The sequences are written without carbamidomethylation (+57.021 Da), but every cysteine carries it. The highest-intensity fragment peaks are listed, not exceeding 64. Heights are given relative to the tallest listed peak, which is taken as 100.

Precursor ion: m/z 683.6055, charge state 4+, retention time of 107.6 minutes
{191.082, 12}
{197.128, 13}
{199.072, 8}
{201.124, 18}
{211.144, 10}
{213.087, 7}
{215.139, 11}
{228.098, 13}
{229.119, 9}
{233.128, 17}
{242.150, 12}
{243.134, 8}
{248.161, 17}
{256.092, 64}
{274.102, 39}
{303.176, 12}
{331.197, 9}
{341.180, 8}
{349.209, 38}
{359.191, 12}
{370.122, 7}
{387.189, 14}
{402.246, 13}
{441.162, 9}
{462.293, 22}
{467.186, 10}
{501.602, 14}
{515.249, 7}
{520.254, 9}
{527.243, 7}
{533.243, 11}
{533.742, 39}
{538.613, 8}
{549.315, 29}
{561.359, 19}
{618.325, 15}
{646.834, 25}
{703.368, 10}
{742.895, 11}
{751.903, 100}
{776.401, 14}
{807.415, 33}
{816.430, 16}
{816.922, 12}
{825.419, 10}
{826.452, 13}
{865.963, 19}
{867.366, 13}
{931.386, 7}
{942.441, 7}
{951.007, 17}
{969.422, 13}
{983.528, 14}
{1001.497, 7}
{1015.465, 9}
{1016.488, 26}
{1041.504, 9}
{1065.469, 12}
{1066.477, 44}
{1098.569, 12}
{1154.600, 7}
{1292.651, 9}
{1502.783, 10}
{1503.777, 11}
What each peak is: 248.161 = y2 +TK, 349.209 = y3 +T, 462.293 = y4 +I, 561.359 = y5 +V, 1098.569 = y10, 618.325 = y11++ +H, 1292.651 = y12 +G, 646.834 = y12++, 703.368 = y13++ +L, 1502.783 = y14 +P, 751.903 = y14++, 501.602 = y14+++, 816.430 = y15++ +E, 865.963 = y16++ +V, 951.007 = y18++ +GL, 274.102 = b3 +GSE, 387.189 = b4 +L, 515.249 = b5 +Q, 1001.497 = b11, 331.197 = y3-H2O, 742.895 = y14-H2O++, 807.415 = y15-H2O++, 256.092 = b3-H2O, 359.191 = a4, 197.128 = internal IT-H2O, 201.124 = internal VE-CO, 211.144 = internal PL, 215.139 = internal IT, 229.119 = internal VE, 242.150 = internal LQ, 243.134 = internal EL, 520.254 = internal PLGHD, 1503.777 = y14 isotope
Ranked matches: {"GSELQGASTGLVEPLGHDGEHVVITTK": 0.99}
Mods: none
Precursor mass error: +3.8 ppm
Bonds covered: 15 of 26
Organism: Caenorhabditis elegans
Precursor neutral mass: 2730.393 Da

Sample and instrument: The study covers Caenorhabditis elegans and Homo sapiens. Enzyme used for proteolysis: trypsin. The spectra come from Q Exactive HF, and fragmentation was by HCD.